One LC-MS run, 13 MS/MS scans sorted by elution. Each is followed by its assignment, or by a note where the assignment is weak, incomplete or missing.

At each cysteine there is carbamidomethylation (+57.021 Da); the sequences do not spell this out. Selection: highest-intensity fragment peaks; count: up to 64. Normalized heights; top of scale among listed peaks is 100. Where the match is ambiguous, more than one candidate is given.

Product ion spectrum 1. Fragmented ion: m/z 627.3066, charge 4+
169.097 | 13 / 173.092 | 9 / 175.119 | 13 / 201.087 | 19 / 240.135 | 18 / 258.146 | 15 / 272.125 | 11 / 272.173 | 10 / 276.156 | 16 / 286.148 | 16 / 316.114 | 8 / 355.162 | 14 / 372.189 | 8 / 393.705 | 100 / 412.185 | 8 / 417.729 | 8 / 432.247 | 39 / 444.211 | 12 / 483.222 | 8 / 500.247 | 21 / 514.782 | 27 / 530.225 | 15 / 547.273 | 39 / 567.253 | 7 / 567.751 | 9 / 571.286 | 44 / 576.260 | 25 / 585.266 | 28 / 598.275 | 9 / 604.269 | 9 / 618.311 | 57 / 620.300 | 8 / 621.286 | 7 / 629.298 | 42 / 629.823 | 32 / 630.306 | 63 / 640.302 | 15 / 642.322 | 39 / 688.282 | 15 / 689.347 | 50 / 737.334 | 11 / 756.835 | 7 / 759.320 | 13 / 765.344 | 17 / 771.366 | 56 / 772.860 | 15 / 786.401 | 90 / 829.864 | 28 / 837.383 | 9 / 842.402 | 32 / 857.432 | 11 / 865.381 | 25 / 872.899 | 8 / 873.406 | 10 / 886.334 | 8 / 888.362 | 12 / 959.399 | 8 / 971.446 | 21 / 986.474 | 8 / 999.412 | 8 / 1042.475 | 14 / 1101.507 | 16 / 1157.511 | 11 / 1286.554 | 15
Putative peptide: no peptide assigned

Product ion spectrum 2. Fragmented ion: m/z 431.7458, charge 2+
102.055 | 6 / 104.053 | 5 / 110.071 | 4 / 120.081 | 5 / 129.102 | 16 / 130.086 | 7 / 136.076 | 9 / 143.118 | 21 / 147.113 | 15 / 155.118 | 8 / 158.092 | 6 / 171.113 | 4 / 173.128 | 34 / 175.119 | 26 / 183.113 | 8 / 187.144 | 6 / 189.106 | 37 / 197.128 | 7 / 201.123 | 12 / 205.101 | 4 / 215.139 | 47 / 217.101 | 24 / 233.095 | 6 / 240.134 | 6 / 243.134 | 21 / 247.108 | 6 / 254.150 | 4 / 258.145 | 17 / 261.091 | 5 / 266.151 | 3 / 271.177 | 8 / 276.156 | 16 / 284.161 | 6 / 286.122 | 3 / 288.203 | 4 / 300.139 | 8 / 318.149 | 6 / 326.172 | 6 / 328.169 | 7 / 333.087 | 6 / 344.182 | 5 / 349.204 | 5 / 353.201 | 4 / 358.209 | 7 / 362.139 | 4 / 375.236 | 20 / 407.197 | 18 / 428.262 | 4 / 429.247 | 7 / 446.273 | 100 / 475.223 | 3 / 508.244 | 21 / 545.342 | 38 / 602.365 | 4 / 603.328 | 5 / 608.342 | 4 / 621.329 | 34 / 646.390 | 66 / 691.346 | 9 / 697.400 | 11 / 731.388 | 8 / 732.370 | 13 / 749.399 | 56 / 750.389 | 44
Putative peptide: LTSCIIR (confidence 50%)
Assigned peaks: {"y1-NH3": 158.092, "y1": 175.119, "a2": 187.144, "b2-H2O": 197.128, "b2": 215.139, "y2-NH3": 271.177, "b3-H2O": 284.161, "y2": 288.203, "y6-H2O": 731.388, "y6-NH3": 732.370, "y6": 749.399}

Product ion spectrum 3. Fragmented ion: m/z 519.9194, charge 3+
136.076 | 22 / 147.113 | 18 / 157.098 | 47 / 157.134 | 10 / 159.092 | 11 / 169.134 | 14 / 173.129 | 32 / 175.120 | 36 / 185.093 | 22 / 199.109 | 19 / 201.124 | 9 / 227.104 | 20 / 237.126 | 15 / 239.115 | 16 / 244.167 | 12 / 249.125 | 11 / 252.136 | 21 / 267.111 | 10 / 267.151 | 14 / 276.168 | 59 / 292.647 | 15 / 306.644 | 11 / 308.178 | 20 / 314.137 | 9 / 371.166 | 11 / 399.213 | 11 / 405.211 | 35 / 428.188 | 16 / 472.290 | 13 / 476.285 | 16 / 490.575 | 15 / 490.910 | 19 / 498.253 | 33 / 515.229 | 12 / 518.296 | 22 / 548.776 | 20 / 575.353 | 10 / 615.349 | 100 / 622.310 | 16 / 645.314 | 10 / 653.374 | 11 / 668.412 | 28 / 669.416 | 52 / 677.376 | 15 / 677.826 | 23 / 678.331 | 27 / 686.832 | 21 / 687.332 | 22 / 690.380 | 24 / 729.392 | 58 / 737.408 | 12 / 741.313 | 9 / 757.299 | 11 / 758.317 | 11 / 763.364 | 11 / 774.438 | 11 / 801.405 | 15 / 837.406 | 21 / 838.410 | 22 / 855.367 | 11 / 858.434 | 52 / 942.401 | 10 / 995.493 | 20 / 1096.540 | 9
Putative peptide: none found
Seems to contain ions of: SPEFTHENPLETR (3+, m/z 519.59): y1 175.120, b2 185.093, y2 276.168, b3 314.137, y3 405.211, y4 518.296, y5 615.349, y6 729.392, y7 858.434, b8 942.401, y8 995.493, y9 1096.540

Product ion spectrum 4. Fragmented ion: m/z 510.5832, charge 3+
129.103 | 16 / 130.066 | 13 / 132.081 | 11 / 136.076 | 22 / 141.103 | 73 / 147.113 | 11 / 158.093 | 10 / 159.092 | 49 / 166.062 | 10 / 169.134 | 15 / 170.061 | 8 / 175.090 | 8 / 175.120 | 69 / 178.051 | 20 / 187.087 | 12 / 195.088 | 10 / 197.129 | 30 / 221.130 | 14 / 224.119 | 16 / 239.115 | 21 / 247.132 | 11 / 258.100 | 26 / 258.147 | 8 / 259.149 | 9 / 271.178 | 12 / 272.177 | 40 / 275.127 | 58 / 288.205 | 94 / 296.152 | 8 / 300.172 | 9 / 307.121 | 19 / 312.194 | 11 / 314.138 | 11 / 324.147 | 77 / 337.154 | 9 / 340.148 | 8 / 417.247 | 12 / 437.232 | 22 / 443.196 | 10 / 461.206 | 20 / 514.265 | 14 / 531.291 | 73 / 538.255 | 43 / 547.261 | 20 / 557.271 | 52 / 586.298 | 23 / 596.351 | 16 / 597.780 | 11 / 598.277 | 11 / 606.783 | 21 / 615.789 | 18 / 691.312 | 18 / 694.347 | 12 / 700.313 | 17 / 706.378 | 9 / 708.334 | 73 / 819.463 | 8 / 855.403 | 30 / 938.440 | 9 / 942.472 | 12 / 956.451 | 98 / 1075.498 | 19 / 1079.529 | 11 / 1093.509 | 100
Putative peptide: no reliable match

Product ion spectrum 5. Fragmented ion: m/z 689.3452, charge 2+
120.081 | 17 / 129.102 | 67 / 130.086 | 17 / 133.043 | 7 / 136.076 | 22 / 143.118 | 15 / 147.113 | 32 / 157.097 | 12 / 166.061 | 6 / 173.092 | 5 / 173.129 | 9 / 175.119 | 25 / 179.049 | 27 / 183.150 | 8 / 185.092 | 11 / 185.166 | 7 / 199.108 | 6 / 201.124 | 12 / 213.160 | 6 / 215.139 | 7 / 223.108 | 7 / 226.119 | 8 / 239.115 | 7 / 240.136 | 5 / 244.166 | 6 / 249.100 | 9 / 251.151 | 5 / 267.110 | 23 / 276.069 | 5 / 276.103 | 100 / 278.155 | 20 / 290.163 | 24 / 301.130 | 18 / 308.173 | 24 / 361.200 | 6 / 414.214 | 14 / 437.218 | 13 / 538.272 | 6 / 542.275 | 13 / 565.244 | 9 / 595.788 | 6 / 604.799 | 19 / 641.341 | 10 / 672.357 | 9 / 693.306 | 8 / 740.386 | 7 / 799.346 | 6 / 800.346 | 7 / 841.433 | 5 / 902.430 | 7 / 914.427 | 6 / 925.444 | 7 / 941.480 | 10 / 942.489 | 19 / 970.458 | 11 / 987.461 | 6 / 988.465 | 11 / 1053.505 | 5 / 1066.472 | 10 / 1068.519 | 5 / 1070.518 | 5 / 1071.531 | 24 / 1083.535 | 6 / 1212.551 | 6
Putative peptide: IHTGEKLYECK (confidence 20%) or LHTGEKLYECK (confidence 20%)
Assigned peaks, taking the likeliest candidate: {"y1-H2O": 129.102, "y1-NH3": 130.086, "imm C(cam)": 133.043, "imm Y": 136.076, "y1": 147.113, "b2": 251.151, "b5": 538.272, "b8": 942.489, "b9": 1071.531}

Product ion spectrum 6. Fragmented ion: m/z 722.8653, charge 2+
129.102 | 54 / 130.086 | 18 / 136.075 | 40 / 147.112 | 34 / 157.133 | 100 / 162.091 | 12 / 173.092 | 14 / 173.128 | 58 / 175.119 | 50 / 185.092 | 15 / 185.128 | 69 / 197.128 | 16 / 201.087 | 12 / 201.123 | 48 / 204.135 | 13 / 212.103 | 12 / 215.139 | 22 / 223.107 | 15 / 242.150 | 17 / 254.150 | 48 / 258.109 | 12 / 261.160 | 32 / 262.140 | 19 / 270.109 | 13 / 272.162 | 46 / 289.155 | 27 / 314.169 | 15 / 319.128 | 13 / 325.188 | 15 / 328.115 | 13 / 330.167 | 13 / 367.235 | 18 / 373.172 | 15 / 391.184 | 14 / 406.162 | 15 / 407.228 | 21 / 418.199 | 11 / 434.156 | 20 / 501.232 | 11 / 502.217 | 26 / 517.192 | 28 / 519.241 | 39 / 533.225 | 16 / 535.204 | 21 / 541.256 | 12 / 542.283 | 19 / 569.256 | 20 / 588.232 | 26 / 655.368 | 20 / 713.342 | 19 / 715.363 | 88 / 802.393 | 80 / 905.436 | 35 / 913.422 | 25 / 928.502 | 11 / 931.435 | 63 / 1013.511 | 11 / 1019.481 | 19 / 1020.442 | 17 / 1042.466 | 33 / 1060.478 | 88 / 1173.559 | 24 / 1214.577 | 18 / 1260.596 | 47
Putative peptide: ALSLEESPVQEDK (confidence 99%)
From protein: LOW QUALITY PROTEIN: microtubule-associated protein 1A (MAP1A, A0A6J2BBF2)
Assigned peaks: {"y1-H2O": 129.102, "y1-NH3": 130.086, "y1": 147.112, "a2": 157.133, "internal LS-CO": 173.128, "internal SP": 185.092, "b2": 185.128, "internal PV": 197.128, "internal LS": 201.123, "b3-H2O": 254.150, "internal QE": 258.109, "y2": 262.140, "b3": 272.162, "internal PVQ": 325.188, "internal SLE": 330.167, "b4-H2O": 367.235, "y3-H2O": 373.172, "y3": 391.184, "y4-H2O": 501.232, "y4-NH3": 502.217, "y4": 519.241, "internal PVQED": 569.256, "y6": 715.363, "y7": 802.393, "y8-H2O": 913.422, "y8": 931.435, "y9-H2O": 1042.466, "y9": 1060.478, "y10": 1173.559, "y11": 1260.596}
Probably co-isolated: AIEINPDSAQPYK (2+, m/z 723.37): b3 314.169, y3 407.228, y8 905.436, y9 1019.481

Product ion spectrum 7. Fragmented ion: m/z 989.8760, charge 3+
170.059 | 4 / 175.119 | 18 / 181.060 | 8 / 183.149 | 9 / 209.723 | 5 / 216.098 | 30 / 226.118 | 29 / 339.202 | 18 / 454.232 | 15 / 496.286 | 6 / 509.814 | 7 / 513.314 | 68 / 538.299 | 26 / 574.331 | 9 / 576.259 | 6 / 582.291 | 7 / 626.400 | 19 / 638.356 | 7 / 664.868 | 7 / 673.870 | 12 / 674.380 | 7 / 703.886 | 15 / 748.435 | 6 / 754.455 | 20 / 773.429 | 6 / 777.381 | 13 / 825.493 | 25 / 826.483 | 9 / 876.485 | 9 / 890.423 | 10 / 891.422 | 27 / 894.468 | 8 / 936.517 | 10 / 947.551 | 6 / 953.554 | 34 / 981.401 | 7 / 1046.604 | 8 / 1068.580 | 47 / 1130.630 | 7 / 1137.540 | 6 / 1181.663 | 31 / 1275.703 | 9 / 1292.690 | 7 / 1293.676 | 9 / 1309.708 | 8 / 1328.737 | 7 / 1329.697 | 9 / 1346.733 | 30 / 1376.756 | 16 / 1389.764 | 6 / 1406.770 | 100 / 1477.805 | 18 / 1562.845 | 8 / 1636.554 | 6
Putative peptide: SQPPGTGKPIQGLTQAPQIDQAQLPLQR (confidence 90%)
From protein: Protein piccolo (PCLO, A0A6P9FBJ6)
Assigned peaks: {"y1": 175.119, "b2": 216.098, "internal QP": 226.118, "internal PIQ": 339.202, "internal PQID": 454.232, "y4-NH3": 496.286, "y4": 513.314, "internal PPGTGK": 538.299, "internal PQIDQ": 582.291, "y5": 626.400, "y12++": 703.886, "y6": 754.455, "y7": 825.493, "y8-NH3": 936.517, "y8": 953.554, "y9": 1068.580, "y10": 1181.663, "y11-NH3": 1292.690, "y11": 1309.708, "y26++": 1376.756, "y12": 1406.770, "y13": 1477.805}

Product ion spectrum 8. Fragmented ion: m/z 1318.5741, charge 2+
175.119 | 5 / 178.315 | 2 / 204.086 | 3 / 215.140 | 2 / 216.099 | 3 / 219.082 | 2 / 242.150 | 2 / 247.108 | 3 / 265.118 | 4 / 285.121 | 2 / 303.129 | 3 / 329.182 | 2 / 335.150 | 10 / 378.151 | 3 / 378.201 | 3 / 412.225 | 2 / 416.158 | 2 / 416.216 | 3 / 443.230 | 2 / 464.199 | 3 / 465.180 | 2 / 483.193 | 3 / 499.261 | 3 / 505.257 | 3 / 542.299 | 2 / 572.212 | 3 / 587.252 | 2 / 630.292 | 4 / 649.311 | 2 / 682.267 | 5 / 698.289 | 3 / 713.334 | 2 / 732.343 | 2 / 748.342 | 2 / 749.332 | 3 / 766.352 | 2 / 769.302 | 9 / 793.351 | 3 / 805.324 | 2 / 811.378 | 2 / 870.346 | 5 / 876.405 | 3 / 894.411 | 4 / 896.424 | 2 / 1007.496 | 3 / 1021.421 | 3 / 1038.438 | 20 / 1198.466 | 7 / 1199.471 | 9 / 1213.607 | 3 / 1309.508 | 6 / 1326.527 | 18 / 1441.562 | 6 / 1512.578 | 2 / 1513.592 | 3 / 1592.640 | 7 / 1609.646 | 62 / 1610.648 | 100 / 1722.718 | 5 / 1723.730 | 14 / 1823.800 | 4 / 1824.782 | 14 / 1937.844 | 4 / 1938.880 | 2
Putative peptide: unknown

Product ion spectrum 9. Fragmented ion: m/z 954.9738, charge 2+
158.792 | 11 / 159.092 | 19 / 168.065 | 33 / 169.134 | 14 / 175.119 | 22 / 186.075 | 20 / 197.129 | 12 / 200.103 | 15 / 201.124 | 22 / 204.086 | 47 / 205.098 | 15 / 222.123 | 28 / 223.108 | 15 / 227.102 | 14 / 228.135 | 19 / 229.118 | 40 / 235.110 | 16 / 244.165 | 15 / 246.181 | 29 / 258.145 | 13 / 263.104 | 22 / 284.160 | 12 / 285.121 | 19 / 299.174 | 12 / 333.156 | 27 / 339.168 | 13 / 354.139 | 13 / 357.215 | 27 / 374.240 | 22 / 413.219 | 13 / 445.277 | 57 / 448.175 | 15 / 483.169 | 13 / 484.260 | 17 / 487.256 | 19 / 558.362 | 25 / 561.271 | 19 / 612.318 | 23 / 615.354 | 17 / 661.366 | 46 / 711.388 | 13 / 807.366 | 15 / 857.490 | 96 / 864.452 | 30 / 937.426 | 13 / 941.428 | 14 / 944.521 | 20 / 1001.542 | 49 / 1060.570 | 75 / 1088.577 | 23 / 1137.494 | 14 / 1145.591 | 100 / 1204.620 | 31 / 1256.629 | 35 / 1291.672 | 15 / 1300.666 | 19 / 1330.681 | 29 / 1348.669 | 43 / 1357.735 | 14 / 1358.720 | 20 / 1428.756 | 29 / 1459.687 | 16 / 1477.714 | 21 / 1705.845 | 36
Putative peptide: unknown

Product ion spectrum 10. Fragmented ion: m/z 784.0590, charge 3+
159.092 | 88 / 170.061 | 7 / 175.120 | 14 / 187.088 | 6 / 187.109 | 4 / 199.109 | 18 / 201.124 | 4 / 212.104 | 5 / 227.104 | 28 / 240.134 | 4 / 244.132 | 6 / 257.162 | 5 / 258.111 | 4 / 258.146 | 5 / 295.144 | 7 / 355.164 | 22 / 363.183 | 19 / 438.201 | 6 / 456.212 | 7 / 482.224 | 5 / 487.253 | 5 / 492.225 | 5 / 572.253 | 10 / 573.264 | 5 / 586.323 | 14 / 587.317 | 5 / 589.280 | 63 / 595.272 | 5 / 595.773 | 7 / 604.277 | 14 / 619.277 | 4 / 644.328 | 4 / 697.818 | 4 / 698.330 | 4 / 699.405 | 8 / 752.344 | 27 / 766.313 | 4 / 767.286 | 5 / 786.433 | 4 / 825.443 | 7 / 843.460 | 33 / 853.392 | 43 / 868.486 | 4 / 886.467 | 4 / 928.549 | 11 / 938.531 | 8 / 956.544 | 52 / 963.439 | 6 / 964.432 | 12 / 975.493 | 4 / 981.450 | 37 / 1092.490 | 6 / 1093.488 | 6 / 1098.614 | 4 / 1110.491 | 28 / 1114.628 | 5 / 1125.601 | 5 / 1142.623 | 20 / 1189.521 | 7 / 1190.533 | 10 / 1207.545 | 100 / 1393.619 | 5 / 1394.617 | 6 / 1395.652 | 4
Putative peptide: not identified

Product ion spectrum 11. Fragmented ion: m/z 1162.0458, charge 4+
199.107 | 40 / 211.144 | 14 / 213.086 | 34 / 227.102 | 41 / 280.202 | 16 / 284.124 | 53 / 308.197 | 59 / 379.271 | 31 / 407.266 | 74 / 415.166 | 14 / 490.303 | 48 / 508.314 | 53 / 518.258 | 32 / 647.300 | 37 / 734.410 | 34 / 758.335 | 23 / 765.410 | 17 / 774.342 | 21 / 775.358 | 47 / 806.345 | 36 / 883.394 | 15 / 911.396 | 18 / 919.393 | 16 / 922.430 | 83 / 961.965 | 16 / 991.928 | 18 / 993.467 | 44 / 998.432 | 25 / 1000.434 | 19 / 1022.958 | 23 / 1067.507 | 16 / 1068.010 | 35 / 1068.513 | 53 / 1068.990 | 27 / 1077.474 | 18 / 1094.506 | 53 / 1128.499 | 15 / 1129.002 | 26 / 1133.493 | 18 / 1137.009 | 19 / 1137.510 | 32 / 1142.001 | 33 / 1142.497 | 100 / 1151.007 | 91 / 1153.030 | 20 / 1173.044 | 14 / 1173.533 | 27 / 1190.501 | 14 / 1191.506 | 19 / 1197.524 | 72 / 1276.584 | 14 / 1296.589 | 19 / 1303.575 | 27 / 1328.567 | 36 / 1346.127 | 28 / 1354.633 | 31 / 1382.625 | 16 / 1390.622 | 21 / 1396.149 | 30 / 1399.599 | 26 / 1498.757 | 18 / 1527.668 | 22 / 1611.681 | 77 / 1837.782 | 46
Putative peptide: no peptide assigned

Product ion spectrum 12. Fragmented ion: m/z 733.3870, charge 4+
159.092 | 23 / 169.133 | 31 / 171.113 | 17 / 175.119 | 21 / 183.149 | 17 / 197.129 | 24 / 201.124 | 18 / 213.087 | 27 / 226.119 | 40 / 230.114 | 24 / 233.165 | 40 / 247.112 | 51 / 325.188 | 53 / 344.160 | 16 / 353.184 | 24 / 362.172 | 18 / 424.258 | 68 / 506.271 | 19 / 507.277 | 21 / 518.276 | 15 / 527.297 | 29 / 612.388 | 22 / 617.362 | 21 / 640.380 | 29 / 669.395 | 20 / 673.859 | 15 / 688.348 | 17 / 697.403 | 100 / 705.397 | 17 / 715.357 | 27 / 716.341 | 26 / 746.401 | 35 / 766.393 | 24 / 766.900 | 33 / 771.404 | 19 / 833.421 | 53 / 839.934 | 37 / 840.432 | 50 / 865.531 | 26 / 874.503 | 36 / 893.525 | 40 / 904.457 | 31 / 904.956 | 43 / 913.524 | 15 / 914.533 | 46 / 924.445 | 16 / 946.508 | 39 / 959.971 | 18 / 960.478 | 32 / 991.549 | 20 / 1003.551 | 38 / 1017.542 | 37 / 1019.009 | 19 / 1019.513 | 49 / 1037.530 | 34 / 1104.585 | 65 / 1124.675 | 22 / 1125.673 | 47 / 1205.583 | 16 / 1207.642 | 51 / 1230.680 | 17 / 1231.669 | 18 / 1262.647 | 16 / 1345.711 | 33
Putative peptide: unassigned
Seems to contain ions of: LREQIGPVTQEFWDNLEKETEVLR (4+, m/z 733.13): y1 175.119, b4 527.297, y5 617.362, b5 640.380, b6 697.403, y6 746.401, y7 874.503, b8 893.525

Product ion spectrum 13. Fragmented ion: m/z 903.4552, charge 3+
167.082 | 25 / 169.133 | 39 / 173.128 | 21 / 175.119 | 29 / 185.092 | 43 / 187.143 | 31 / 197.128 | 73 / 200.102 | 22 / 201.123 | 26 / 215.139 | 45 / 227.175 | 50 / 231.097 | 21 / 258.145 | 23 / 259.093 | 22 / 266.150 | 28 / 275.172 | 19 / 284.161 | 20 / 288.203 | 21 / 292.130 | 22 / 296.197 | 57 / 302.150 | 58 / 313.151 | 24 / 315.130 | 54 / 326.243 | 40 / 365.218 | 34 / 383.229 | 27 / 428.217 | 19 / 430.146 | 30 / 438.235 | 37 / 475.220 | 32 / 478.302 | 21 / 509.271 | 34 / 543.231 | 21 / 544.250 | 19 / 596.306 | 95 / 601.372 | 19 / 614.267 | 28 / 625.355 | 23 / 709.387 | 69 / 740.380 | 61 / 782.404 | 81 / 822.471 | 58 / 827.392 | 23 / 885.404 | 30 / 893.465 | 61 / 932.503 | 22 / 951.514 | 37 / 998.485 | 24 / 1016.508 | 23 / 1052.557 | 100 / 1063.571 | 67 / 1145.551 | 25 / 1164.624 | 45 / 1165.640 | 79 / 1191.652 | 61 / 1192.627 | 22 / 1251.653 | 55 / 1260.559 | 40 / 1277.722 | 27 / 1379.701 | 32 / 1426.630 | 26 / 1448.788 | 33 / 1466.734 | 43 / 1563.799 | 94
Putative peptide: AQDLGDTTTLEDPSVITEILSAYQK (confidence 99%)
From protein: Acetyl-coenzyme A synthetase (ACSS1, A0A6J2F682)
Assigned peaks: {"internal PS-H2O": 167.082, "internal LS-CO": 173.128, "internal PS": 185.092, "internal TL-CO": 187.143, "internal TL-H2O": 197.128, "b2": 200.102, "internal LS": 201.123, "internal TL": 215.139, "internal IL": 227.175, "internal TE": 231.097, "y2-NH3": 258.145, "internal PSV-H2O": 266.150, "y2": 275.172, "internal PSV": 284.161, "internal YQ": 292.130, "b3": 315.130, "b4": 428.217, "y3": 438.235, "y4": 509.271, "y5": 596.306, "y6": 709.387, "y14++": 782.404, "y7": 822.471, "b9-H2O": 885.404, "y8": 951.514, "b10-H2O": 998.485, "b10": 1016.508, "y9": 1052.557, "b11": 1145.551, "y10": 1165.640, "b12": 1260.559, "b14-H2O": 1426.630, "y13": 1448.788, "y14": 1563.799}

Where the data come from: The sample material stems from Zalophus californianus. Proteomics of cerebrospinal fluid from stranded California sea lions to find candidate biomarkers of domoic acid toxicosis. Animals were grouped as acute toxicosis (n=8), chronic toxicosis (n=19) or no toxicosis (n=13), with 40 post-mortem CSF samples analysed label-free. Recorded for this sample: material: cerebrospinal fluid; setting: stranded animals in rehabilitation, collected post-mortem. Enzyme: trypsin. Which instrument? Orbitrap Fusion Lumos.